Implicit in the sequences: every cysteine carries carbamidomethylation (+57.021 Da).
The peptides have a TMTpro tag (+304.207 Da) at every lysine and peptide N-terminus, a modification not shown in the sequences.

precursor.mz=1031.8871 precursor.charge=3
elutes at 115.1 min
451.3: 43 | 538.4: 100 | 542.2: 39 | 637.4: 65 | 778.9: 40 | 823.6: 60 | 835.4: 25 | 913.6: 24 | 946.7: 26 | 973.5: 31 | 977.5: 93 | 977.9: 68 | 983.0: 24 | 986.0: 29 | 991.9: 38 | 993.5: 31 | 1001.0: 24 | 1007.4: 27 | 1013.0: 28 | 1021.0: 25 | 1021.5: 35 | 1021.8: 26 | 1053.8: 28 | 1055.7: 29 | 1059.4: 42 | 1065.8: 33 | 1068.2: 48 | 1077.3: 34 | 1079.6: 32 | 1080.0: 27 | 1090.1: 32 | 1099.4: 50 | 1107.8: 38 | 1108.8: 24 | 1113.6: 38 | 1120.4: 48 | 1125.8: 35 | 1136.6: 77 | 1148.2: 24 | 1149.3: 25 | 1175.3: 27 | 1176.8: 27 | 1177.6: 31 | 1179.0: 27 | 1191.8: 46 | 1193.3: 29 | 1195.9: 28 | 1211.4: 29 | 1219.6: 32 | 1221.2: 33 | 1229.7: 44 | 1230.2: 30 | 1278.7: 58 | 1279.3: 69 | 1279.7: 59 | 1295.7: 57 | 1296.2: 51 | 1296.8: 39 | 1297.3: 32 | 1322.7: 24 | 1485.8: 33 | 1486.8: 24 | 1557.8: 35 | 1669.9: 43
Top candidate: YSPQNSDYLLALSTENGLWVSK
How sure: 90%
Modified residues: only the fixed ones; Chemical formula: C128[13C]14H219N29[15N]4O43; Monoisotopic mass: 3092.6316 Da; Intensity explained: 28%; Cleavages seen: 10 of 21; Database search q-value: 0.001; Specificity: one end was not made by the enzyme; Residues the ladder does not order: Y1-L10, S13-E15
Marked peaks:
451.3: 43 y1 | 538.4: 100 y2 | 542.2: 39 n/a | 637.4: 65 y3 | 778.9: 40 b11 2+ | 823.6: 60 y4 | 835.4: 25 b12 2+ | 913.6: 24 n/a | 946.7: 26 n/a | 973.5: 31 n/a | 977.5: 93 n/a | 977.9: 68 n/a | 983.0: 24 n/a | 986.0: 29 n/a | 991.9: 38 n/a | 993.5: 31 y6 | 1001.0: 24 n/a | 1007.4: 27 n/a | 1013.0: 28 n/a | 1021.0: 25 n/a | 1021.5: 35 n/a | 1021.8: 26 n/a | 1053.8: 28 n/a | 1055.7: 29 n/a | 1059.4: 42 n/a | 1065.8: 33 n/a | 1068.2: 48 n/a | 1077.3: 34 n/a | 1079.6: 32 b17 2+ | 1080.0: 27 n/a | 1090.1: 32 n/a | 1099.4: 50 n/a | 1107.8: 38 y7 | 1108.8: 24 y7 iso1 | 1113.6: 38 n/a | 1120.4: 48 n/a | 1125.8: 35 n/a | 1136.6: 77 b18 2+ | 1148.2: 24 n/a | 1149.3: 25 n/a | 1175.3: 27 n/a | 1176.8: 27 n/a | 1177.6: 31 n/a | 1179.0: 27 n/a | 1191.8: 46 n/a | 1193.3: 29 n/a | 1195.9: 28 n/a | 1211.4: 29 n/a | 1219.6: 32 n/a | 1221.2: 33 n/a | 1229.7: 44 n/a | 1230.2: 30 n/a | 1278.7: 58 b20 2+ | 1279.3: 69 n/a | 1279.7: 59 n/a | 1295.7: 57 n/a | 1296.2: 51 n/a | 1296.8: 39 n/a | 1297.3: 32 n/a | 1322.7: 24 n/a | 1485.8: 33 b10 | 1486.8: 24 b10 iso1 | 1557.8: 35 n/a | 1669.9: 43 b12

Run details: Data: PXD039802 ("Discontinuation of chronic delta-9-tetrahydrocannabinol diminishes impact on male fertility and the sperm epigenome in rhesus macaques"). Sample: Macaca mulatta. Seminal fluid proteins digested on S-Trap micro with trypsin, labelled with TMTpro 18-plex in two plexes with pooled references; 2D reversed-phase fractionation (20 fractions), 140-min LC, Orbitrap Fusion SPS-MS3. Recorded for this sample: run type: fraction series; material: seminal fluid; mixed conditions: pre-THC, moderate THC, heavy THC and post-discontinuation samples plus pooled reference. The sample was digested using trypsin. Data were collected on Orbitrap Fusion. Fragments were measured at unit resolution, so match them within 0.5 m/z.